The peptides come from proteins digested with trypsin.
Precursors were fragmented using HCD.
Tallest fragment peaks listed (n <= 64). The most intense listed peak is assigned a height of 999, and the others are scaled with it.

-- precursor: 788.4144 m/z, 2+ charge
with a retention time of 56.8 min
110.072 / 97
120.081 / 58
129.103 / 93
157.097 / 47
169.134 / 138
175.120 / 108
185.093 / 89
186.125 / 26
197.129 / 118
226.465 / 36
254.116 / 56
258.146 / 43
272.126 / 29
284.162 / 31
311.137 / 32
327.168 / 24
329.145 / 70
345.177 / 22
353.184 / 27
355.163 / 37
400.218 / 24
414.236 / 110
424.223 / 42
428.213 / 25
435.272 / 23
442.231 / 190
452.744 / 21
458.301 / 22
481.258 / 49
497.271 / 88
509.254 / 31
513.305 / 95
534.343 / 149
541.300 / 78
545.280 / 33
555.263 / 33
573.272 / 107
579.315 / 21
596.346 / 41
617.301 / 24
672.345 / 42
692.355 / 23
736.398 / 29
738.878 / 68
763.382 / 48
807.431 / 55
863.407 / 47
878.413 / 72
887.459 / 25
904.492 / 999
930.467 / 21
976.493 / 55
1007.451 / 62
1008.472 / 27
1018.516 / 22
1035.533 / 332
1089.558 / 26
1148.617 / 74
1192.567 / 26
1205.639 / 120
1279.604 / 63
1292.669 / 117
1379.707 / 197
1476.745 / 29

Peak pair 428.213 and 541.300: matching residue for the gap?
The distance between the peaks is 113.087, which fits the residue mass of leucine or isoleucine (L/I), 113.084.

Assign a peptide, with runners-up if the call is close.
VPSSGLMPASDVFIR
Certainty: secure

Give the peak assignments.
175.120 [y1+]; 435.272 [y3+]; 534.343 [y4+]; 736.398 [y6+]; 807.431 [y7+]; 904.492 [y8+]; 452.744 [y8++]; 1035.533 [y9+]; 1148.617 [y10+]; 1205.639 [y11+]; 1292.669 [y12+]; 1379.707 [y13+]; 1476.745 [y14+]; 738.878 [y14++]; 197.129 [b2+]; 284.162 [b3+]; 428.213 [b5+]; 541.300 [b6+]; 672.345 [b7+]; 887.459 [y8-NH3+]; 1018.516 [y9-NH3+]; 353.184 [b4-H2O+]; 169.134 [a2+]; 400.218 [a5+]; 513.305 [a6+]; 157.097 [internal PS-CO]; 185.093 [internal PS]; 254.116 [internal PSS-H2O]; 258.146 [internal SGL]; 272.126 [internal PSS]; 329.145 [internal PSSG]; 345.177 [internal SSGL]; 442.231 [internal PSSGL]; 573.272 [internal PSSGLM]; 120.081 [imm. F]

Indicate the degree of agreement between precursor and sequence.
Calculated m/z: 788.4136; error: +1.0 ppm.

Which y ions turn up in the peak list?
y1, y3, y4, y6, y7, y8, y9, y10, y11, y12, y13 and y14.